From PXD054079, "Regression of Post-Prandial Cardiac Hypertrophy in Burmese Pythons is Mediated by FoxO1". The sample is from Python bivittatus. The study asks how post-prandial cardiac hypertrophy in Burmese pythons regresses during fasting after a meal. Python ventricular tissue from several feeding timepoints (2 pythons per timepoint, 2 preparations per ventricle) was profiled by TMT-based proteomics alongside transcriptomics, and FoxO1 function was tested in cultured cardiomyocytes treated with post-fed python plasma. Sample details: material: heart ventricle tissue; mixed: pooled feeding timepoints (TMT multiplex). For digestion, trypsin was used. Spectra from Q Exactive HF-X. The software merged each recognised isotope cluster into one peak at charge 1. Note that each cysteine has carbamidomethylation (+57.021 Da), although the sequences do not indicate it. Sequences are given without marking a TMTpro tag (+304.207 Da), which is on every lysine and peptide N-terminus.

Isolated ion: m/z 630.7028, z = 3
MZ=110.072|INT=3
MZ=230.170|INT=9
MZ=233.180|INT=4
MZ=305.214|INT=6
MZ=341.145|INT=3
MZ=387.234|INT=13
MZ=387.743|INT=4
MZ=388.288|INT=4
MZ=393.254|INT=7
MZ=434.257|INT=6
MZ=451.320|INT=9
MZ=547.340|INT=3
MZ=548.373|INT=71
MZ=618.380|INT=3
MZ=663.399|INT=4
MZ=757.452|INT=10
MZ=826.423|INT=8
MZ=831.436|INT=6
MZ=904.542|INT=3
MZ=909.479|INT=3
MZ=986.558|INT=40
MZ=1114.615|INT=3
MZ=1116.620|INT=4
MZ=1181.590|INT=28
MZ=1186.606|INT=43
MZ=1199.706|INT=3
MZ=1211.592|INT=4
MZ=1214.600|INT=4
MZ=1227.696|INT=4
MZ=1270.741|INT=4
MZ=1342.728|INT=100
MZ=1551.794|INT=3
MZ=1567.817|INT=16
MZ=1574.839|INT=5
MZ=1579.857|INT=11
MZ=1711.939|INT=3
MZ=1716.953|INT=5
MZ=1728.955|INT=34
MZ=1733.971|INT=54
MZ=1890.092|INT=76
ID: ELARPDQLDPK
ID confidence: 0.99
Other candidates: -
Chemical formula: C71[13C]14H142N18[15N]4O25 | Calculated monoisotopic mass: 1889.0868 Da | Explained intensity: 56% | Bonds covered: 9 of 10 | Protein: Farnesyl pyrophosphate synthase (FDPS, A0A9F5ILU7) | Location: 70-80 | Organism: Python bivittatus | Neutral mass: 1889.087 Da | Order taken from the database: P5-D6
Labelled peaks:
451.320  y(1)+ +K
548.373  y(2)+ +P
663.399  y(3)+ +D
904.542  y(5)+ +QL
1116.620  y(7)+ +PD
434.257  b(1)+ +E
547.340  b(2)+ +L
618.380  b(3)+ +A
387.743  b(4)++ +R
986.558  b(6)+ +PD
1114.615  b(7)+ +Q
1227.696  b(8)+ +L
1342.728  b(9)+ +D
757.452  b(4)-NH3+
1199.706  a(8)+
1890.092  prec+
341.145  internal PDQ
305.214  intact tag